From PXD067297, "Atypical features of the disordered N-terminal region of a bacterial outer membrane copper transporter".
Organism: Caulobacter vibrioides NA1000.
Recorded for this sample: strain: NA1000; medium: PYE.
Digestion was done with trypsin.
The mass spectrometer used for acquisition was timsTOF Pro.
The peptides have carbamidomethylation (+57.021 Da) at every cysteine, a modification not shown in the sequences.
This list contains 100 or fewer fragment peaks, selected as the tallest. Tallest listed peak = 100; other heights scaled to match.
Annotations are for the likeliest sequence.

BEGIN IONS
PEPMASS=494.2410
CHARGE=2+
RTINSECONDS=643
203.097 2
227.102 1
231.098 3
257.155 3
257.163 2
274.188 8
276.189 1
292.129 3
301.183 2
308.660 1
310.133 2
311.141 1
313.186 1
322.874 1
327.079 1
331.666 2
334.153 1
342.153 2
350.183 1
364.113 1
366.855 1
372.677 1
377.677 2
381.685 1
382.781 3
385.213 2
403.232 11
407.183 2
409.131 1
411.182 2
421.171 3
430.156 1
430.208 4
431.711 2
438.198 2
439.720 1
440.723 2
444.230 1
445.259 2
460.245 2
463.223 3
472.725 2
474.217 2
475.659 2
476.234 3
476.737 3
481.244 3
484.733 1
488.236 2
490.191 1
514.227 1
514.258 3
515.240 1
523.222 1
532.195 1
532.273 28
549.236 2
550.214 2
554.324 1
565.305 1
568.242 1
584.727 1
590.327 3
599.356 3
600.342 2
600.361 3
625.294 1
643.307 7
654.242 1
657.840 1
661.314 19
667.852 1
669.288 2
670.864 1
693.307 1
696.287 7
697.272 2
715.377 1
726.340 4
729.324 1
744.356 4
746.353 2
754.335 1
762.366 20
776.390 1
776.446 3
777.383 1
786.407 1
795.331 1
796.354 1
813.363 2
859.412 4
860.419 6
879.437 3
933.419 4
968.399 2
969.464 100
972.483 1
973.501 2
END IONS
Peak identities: y2-NH3 at 257.163; y2 at 274.188; y6-H2O++ at 372.677; y6++ at 381.685; y3-H2O at 385.213; y3 at 403.232; y7++ at 430.208; b4-H2O at 438.198; y4-H2O at 514.258; y4-NH3 at 515.240; y4 at 532.273; y5-H2O at 643.307; y5 at 661.314; b6-H2O at 696.287; b6-NH3 at 697.272; y6-H2O at 744.356; y6 at 762.366; b7 at 813.363; y7 at 859.412
ID: QPTEEEVR
How sure: 99%
Molecular formula: C40H66N12O17 | Theoretical neutral mass: 986.4669 Da | Error: +0.6 ppm | Bonds covered: 7 of 7 | Neutral mass: 986.467 Da